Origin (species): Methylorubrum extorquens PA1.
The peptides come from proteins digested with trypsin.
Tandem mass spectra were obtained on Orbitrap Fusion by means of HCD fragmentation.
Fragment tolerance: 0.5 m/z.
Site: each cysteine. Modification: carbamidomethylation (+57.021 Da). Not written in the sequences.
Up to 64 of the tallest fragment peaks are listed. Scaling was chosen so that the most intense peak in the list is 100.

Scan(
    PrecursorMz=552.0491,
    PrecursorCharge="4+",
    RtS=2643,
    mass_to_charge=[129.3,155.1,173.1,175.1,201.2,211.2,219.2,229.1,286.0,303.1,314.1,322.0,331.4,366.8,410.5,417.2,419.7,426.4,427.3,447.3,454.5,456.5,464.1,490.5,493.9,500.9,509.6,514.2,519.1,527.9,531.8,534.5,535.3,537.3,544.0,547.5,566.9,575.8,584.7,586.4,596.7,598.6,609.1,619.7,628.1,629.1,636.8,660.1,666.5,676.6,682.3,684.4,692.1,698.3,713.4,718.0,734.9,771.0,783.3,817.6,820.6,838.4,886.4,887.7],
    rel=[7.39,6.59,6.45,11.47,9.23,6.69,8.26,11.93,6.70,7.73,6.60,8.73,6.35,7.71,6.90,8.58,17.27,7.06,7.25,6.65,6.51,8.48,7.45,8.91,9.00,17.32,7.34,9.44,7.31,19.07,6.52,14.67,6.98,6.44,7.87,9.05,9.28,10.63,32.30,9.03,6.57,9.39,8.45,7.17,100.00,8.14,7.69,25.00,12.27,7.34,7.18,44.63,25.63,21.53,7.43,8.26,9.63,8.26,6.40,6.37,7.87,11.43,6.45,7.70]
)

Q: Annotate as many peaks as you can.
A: 175.1 y1 | 527.9 y8^2 | 584.7 y9^2 | 628.1 y10^2 | 684.4 y11^2 | 734.9 y12^2 | 490.5 y12^3 | 514.2 y13^3 | 698.3 y18^3 | 229.1 b2 | 666.5 b6 | 838.4 b8 | 419.7 b8^2 | 676.6 b13^2 | 201.2 a2

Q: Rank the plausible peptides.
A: LDARPIATLSLEAQERHER
Est. probability: 0.99